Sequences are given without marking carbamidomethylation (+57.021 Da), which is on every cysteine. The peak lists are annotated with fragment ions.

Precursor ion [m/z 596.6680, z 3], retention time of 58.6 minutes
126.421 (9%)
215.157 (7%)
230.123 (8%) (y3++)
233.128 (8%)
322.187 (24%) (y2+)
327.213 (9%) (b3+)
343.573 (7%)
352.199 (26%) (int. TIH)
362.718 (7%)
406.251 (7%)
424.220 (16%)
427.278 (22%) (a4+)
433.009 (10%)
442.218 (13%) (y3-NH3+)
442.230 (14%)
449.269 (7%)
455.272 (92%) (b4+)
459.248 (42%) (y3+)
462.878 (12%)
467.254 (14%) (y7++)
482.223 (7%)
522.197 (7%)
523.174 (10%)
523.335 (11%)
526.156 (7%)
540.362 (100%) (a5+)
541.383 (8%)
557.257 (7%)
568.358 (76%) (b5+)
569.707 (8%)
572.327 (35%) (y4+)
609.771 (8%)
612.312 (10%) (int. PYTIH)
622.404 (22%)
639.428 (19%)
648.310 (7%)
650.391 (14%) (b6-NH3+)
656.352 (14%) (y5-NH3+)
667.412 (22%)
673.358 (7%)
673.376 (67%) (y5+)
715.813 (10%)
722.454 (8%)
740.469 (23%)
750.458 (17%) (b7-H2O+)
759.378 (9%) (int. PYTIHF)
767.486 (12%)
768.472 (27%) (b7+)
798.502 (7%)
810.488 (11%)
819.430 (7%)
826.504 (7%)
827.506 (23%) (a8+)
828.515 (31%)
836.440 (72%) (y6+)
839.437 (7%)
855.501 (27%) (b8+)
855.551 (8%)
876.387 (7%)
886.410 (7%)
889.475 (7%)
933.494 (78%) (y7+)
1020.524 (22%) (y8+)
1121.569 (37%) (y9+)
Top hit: RGIQIVTSPYTIHFR
Reliability: high, 99%
Chemical formula: C82H130N24O21 | Mass error: -1.2 ppm | Bond coverage: 11 of 14 | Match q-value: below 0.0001 | Order taken from the database: R1-I3, F14-R15

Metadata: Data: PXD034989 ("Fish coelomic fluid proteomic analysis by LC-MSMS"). For digestion, trypsin was used. Which instrument? timsTOF Pro.